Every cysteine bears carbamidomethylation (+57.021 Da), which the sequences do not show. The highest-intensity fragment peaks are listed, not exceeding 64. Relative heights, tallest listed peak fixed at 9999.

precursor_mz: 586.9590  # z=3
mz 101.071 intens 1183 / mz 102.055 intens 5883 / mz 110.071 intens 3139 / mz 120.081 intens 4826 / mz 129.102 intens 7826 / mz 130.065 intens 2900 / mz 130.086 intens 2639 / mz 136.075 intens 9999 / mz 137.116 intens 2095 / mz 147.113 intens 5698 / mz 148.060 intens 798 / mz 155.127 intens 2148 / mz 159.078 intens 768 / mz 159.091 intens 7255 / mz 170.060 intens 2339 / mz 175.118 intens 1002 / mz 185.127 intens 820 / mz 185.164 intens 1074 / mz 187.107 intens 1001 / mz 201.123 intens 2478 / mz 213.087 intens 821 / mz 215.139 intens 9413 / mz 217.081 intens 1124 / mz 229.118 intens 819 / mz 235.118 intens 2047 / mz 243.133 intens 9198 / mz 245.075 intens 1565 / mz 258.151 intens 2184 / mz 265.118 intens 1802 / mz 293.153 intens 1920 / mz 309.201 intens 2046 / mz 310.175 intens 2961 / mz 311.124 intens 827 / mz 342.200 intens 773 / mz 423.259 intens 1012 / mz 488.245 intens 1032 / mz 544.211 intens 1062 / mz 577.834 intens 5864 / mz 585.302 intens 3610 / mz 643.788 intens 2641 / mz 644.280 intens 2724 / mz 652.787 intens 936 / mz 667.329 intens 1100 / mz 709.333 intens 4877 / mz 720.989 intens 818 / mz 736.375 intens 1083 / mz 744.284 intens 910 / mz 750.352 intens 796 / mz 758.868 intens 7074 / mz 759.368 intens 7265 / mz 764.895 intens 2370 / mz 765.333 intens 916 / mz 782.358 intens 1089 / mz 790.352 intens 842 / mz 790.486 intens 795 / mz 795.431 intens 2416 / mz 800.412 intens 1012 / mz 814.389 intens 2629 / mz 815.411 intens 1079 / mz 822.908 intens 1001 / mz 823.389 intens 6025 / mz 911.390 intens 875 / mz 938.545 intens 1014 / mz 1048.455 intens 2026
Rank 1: IEVLQQHEN[Deamidated]EDIYK (prob. 99%)
Calculated mass: 1757.8472 Da; Mass error: +4.5 ppm; Explained intensity: 64%; Protein match: Importin subunit alpha-4 (KPNA3, O00505); Residues: 462-475; Observed mass: 1757.855 Da
Peak identities: 101.07 is imm(Q), 102.06 is imm(E), 110.07 is imm(H), 129.10 is y1-H2O, 130.09 is y1-NH3, 136.08 is imm(Y), 147.11 is y1, 201.12 is int EV-CO, 215.14 is a2, 217.08 is int EN[Deamidated]-CO, 229.12 is int EV, 243.13 is b2, 245.08 is int EN[Deamidated], 293.15 is y2-NH3, 310.18 is y2, 342.20 is b3, 423.26 is y3, 643.79 is y10-H2O++, 644.28 is y10-NH3++, 652.79 is y10++, 667.33 is y5, 709.33 is y11++, 750.35 is y12-NH3++, 758.87 is y12++, 759.37 is y12++ M+1, 765.33 is y6-NH3, 782.36 is y6, 814.39 is y13-H2O++, 823.39 is y13++, 911.39 is y7, 1048.46 is y8

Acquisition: Taxonomy: Homo sapiens. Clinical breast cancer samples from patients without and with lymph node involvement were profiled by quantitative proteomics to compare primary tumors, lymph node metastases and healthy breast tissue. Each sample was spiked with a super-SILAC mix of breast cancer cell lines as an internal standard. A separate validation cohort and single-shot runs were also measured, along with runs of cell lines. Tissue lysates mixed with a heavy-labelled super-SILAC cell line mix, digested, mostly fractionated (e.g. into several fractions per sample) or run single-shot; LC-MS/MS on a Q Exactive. Digestion of the proteins employed trypsin. Fragmentation method: HCD.